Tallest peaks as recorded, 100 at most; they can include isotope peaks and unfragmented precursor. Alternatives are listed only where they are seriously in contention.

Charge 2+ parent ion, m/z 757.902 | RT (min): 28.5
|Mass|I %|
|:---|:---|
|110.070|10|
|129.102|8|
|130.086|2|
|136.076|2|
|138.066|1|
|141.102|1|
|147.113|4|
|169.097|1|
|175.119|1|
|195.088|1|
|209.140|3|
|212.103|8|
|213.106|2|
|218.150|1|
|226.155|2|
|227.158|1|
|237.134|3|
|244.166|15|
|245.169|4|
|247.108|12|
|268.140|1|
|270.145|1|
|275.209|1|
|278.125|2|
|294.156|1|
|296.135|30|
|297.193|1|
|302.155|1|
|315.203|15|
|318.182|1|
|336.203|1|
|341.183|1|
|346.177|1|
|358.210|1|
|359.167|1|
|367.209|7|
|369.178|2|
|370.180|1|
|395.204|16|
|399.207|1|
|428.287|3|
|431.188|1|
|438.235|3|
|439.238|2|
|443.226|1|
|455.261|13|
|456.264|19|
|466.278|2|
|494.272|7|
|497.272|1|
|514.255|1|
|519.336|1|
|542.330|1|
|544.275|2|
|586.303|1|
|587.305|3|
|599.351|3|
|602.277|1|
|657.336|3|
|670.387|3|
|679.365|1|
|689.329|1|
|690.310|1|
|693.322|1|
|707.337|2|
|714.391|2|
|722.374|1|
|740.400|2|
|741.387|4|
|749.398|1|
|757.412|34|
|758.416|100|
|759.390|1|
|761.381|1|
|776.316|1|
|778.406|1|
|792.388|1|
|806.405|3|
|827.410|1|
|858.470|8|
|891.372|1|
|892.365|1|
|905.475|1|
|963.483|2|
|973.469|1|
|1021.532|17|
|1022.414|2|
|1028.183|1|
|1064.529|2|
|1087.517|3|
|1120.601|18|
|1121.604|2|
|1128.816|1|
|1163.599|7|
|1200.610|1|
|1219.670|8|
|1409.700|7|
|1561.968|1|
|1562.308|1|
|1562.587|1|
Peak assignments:
147.113 → y1
218.150 → y2
315.203 → y3
428.287 → y4
542.330 → y5
599.351 → y6
670.387 → y7
858.470 → y9
1021.532 → y10
1120.601 → y11
1219.670 → y12
296.135 → b3
395.204 → b4
494.272 → b5
657.336 → b6
973.469 → b10
1087.517 → b11
1200.610 → b12
129.102 → y1-H2O
130.086 → y1-NH3
297.193 → y3-H2O
740.400 → y8-NH3
278.125 → b3-H2O
827.410 → b8-H2O
268.140 → a3
367.209 → a4
466.278 → a5
141.102 → int. PA-CO
169.097 → int. PA
195.088 → int. GH
209.140 → int. HV-CO
237.134 → int. HV
294.156 → int. GHV
336.203 → int. HVV
110.070 → imm H
136.076 → imm Y
1121.604 → y11 isotope
Possible sequences:
  TGHVVYTSAGNLPAK (prob. 0.99)
Modified residues: none
Cleavages seen: 11 of 14
Source protein: O-acetyl-ADP-ribose deacetylase (ymdB, A0A0B7GXY3)
Precursor neutral mass: 1513.789 Da
Order not shown by the fragments: T1-H3, T7-S8

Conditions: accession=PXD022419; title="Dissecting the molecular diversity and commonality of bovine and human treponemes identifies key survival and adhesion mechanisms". Conditions of this sample: organism: Treponema phagedenis; material: cell pellet. Protease: trypsin. Tandem mass spectra were obtained on Q Exactive.